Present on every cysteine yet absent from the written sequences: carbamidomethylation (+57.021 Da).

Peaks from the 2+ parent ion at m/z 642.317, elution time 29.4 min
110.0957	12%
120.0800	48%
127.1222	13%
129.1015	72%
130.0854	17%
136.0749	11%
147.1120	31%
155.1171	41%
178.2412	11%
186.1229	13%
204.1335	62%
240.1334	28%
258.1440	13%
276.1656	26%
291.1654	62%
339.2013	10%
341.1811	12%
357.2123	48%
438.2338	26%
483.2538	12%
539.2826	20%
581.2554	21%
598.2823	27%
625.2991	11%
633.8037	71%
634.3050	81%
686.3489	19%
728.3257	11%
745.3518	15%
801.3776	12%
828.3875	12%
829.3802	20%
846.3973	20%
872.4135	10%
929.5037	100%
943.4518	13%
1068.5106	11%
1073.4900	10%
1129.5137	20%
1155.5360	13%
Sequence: (+26.02)-KGEAADFTFSGK (confidence 0.90)
Mods: an acetaldehyde adduct on the N-terminus | Monoisotopic mass: 1282.6194 Da | Share of listed intensity explained: 70% | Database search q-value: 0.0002 | Protein's organism: Prevotella intermedia
Fragment annotation:
147.11 y1
204.13 y2
291.17 y3
438.23 y4
539.28 y5
686.35 y6
801.38 y7
872.41 y8
943.45 y9
1129.51 y11
155.12 b1
341.18 b3
483.25 b5
598.28 b6
745.35 b7
846.40 b8
129.10 y1-H2O
130.09 y1-NH3
186.12 y2-H2O
581.26 b6-NH3
728.33 b7-NH3
828.39 b8-H2O
127.12 a1
633.80 precursor-NH3++
120.08 imm(F)
634.31 precursor-NH3++ iso1

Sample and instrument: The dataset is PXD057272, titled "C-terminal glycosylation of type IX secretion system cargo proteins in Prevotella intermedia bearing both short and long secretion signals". Source organism: Prevotella intermedia ATCC 25611 = DSM 20706. Sample details: strain: ATCC 25611; medium: brain-heart infusion and tryptic soy broth with hemin, vitamin K and cysteine; time: 24 h growth. Proteins were digested with trypsin. Data acquired on Orbitrap Fusion Lumos.